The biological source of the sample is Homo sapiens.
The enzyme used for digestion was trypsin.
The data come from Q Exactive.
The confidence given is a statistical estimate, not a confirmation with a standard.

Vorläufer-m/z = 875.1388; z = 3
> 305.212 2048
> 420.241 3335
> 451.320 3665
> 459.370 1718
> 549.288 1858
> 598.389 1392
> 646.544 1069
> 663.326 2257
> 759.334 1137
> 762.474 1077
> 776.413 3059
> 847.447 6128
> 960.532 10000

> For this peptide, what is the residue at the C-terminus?
Lysine (K).

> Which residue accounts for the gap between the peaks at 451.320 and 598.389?
Measured gap 147.069 versus residue mass 147.068: a match to phenylalanine (F).

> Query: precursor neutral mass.
With 1.00728 as the proton mass, (m/z − 1.00728) × 3 = 2622.395 Da.

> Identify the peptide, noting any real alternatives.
{"[TMTpro]-DENLALYVENQFREFK[TMTpro]": "99%"}

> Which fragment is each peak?
960.532 (b6); 847.447 (b5); 451.320 (y1); 420.241 (b1); 776.413 (b4); 663.326 (b3); 305.212 (cleaved tag); 549.288 (b2); 598.389 (y2)

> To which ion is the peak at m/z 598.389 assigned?
What appears at m/z 598.389 is y2, namely the last 2 residues (FK), charge 1+.